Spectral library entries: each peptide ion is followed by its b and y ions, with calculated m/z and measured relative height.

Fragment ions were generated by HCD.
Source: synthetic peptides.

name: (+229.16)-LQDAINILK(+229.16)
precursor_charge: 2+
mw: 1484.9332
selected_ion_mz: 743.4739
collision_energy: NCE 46
MZ: [343.254, 376.276, 471.313, 489.360, 586.340, 602.444, 657.377, 716.487, 770.461, 829.571, 884.504, 900.608, 997.588]
abundance: [38, 37, 19, 23, 100, 7, 41, 8, 16, 2, 21, 2, 3]
annotation: ["b1", "y1", "b2", "y2", "b3", "y3", "b4", "y4", "b5", "y5", "b6", "y6", "b7"]

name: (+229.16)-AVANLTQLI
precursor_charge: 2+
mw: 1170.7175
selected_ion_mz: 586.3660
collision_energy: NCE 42
MZ: [132.102, 245.186, 301.207, 400.276, 471.313, 585.356, 698.440, 799.488, 927.546]
abundance: [5, 7, 15, 31, 35, 100, 26, 12, 4]
annotation: ["y1", "y2", "b1", "b2", "b3", "b4", "b5", "b6", "b7"]

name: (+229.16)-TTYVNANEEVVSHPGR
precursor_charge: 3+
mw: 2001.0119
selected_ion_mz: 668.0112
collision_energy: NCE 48
MZ: [175.119, 232.140, 233.630, 277.146, 329.193, 331.218, 432.266, 466.252, 553.284, 562.278, 595.329, 652.353, 694.397, 751.421, 808.440, 879.477, 880.464, 993.520, 1009.506, 1122.563, 1123.549]
abundance: [30, 6, 2, 2, 66, 26, 68, 12, 25, 1, 100, 20, 38, 11, 27, 7, 8, 3, 2, 1, 1]
annotation: ["y1", "y2", "y4(2+)", "y5(2+)", "y3", "b1", "b2", "y4", "y5", "y10(2+)", "b3", "y6", "b4", "y7", "b5", "b6", "y8", "b7", "y9", "b8", "y10"]

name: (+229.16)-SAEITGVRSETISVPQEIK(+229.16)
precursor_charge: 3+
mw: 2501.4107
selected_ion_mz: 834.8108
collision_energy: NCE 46
MZ: [317.202, 376.276, 388.239, 422.260, 489.360, 517.282, 522.306, 618.402, 630.366, 680.867, 730.414, 731.414, 737.409, 746.461, 780.925, 788.435, 808.464, 830.459, 843.514, 887.504, 1259.679]
abundance: [43, 94, 28, 3, 46, 100, 11, 23, 50, 13, 6, 29, 9, 12, 22, 50, 4, 4, 45, 25, 4]
annotation: ["b1", "y1", "b2", "y5(2+)", "y2", "b3", "b8(2+)", "y3", "b4", "b11(2+)", "y11(2+)", "b5", "b12(2+)", "y4", "b13(2+)", "b6", "y12(2+)", "b14(2+)", "y5", "b7", "b10"]

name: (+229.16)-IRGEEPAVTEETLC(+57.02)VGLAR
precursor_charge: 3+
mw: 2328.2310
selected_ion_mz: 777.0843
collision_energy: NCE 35
MZ: [175.119, 246.156, 250.181, 278.692, 338.184, 343.213, 343.254, 359.240, 407.735, 416.262, 456.261, 491.780, 515.330, 541.314, 591.838, 656.359, 675.361, 685.419, 720.880, 771.404, 788.445, 814.462, 827.946, 889.492, 907.961, 911.515, 982.552, 986.006, 1018.535, 1078.067, 1081.620, 1147.578, 1182.668, 1248.625, 1311.711, 1347.694, 1418.731, 1440.753, 1515.784, 1541.801, 1644.826]
abundance: [37, 8, 3, 3, 1, 27, 7, 3, 53, 41, 72, 100, 29, 52, 30, 37, 69, 12, 35, 24, 47, 31, 5, 62, 5, 5, 63, 3, 55, 4, 24, 47, 5, 68, 7, 13, 6, 4, 17, 2, 2]
annotation: ["y1", "y2", "b2(2+)", "b3(2+)", "y6(2+)", "b4(2+)", "b1", "y3", "b5(2+)", "y4", "b6(2+)", "b7(2+)", "y5", "b8(2+)", "b9(2+)", "b10(2+)", "y6", "b4", "b11(2+)", "b12(2+)", "y7", "b5", "b13(2+)", "y8", "b14(2+)", "b6", "b7", "b16(2+)", "y9", "b18(2+)", "b8", "y10", "b9", "y11", "b10", "y12", "y13", "b11", "y14", "b12", "y15"]

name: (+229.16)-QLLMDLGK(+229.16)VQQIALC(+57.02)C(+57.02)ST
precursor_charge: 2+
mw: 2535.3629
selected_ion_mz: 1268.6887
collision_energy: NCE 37
MZ: [358.229, 367.128, 471.313, 527.159, 584.397, 715.437, 728.952, 792.981, 830.464, 857.010, 913.552, 943.548, 949.071, 1000.570, 1005.613, 1085.628, 1357.828]
abundance: [50, 5, 40, 8, 37, 14, 19, 27, 50, 100, 55, 8, 53, 7, 24, 7, 9]
annotation: ["b1", "y3", "b2", "y4", "b3", "b4", "b9(2+)", "b10(2+)", "b5", "b11(2+)", "b12(2+)", "b6", "b13(2+)", "b7", "b14(2+)", "b15(2+)", "b8"]

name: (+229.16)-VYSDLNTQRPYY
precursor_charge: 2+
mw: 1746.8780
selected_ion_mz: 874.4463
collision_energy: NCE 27
MZ: [329.239, 345.145, 442.197, 492.302, 579.334, 598.298, 653.851, 694.361, 726.357, 783.909, 807.445, 827.405, 921.488, 941.448, 1022.536, 1054.532, 1150.594, 1169.559, 1256.591, 1306.695, 1419.654]
abundance: [48, 3, 27, 19, 7, 5, 100, 91, 6, 37, 14, 8, 14, 10, 8, 70, 9, 8, 18, 4, 53]
annotation: ["b1", "y2", "y3", "b2", "b3", "y4", "b9(2+)", "b4", "y5", "b11(2+)", "b5", "y6", "b6", "y7", "b7", "y8", "b8", "y9", "y10", "b9", "y11"]

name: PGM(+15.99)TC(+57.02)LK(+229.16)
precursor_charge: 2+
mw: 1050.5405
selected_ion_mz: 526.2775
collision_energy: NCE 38
MZ: [155.081, 302.117, 375.723, 376.276, 403.165, 449.240, 489.360, 563.195, 649.390, 750.438, 897.474, 954.495]
abundance: [39, 38, 6, 100, 8, 3, 75, 3, 77, 69, 4, 14]
annotation: ["b2", "b3", "y4(2+)", "y1", "b4", "y5(2+)", "y2", "b5", "y3", "y4", "y5", "y6"]